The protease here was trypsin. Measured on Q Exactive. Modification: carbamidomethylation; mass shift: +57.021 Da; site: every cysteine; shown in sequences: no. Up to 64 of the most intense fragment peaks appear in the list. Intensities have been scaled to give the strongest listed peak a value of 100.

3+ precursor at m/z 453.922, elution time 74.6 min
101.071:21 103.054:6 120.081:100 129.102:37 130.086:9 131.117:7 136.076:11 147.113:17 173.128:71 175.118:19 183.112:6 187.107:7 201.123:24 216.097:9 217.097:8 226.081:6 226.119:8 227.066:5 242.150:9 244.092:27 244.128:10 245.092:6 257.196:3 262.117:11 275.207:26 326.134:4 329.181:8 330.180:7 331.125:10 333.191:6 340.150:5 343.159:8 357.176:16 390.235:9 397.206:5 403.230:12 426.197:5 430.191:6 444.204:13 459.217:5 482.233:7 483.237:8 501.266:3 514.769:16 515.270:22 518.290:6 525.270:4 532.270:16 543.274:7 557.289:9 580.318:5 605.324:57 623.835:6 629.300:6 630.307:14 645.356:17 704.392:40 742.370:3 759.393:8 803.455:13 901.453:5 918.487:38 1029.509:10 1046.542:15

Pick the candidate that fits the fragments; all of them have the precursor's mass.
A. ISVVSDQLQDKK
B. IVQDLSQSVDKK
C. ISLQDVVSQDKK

Chosen: C (ISLQDVVSQDKK). In terms of matched b and y ions, the counts are 7 for A, 5 for B and 13 for C.

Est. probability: 0.99
Annotation:
101.071 → imm Q
129.102 → y1-H2O
130.086 → y1-NH3
147.113 → y1
173.128 → a2
183.112 → b2-H2O
187.107 → y3-NH3(2+)
201.123 → b2
216.097 → SQ internal
242.150 → LQ internal
244.092 → QD internal
244.128 → DK internal
257.196 → y2-H2O
275.207 → y2
329.181 → SLQ internal
331.125 → SQD internal
343.159 → QDV internal
357.176 → LQD internal
390.235 → y3
430.191 → VSQD internal
444.204 → SLQD internal
459.217 → SQDK internal
501.266 → y4-NH3
514.769 → y9-H2O(2+)
518.290 → y4
557.289 → b5
580.318 → y10(2+)
605.324 → y5
623.835 → y11(2+)
704.392 → y6
803.455 → y7
901.453 → y8-NH3
918.487 → y8
1029.509 → y9-NH3
1046.542 → y9